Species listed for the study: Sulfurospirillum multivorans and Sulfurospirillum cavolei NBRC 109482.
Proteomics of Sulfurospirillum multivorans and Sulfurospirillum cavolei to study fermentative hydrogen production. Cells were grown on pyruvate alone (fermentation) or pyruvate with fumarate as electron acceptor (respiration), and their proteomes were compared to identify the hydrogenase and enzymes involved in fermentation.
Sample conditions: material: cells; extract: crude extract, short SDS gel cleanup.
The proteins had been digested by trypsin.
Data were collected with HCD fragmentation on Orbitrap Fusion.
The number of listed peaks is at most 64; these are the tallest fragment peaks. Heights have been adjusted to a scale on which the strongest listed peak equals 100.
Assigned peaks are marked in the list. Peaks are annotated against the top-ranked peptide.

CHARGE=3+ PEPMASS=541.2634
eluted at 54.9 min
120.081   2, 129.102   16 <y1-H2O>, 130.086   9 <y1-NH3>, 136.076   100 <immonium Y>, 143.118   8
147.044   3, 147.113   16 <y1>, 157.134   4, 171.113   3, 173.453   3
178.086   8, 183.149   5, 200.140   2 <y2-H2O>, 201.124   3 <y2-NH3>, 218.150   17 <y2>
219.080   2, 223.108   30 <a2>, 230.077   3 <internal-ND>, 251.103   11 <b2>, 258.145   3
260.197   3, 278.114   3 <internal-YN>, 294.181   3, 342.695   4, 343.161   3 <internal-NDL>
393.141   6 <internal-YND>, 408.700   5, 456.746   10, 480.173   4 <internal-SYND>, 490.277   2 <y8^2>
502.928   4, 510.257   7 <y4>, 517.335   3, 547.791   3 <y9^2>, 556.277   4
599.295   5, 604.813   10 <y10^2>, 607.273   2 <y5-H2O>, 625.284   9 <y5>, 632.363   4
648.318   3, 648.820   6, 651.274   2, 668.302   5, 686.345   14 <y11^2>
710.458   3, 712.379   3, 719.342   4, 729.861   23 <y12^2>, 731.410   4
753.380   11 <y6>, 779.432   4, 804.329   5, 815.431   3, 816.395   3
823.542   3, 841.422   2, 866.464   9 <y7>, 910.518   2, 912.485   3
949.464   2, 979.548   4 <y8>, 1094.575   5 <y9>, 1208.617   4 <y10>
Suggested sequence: YSYNDLLKDYEAK (confidence 99%)
Error: +0.7 ppm
Protein match: Uncharacterized protein (SMUL_2022, A0AA86AP35)
Protein positions: 18-30
Observed mass: 1620.768 Da
Order not fixed by the main ion series: Y10-E11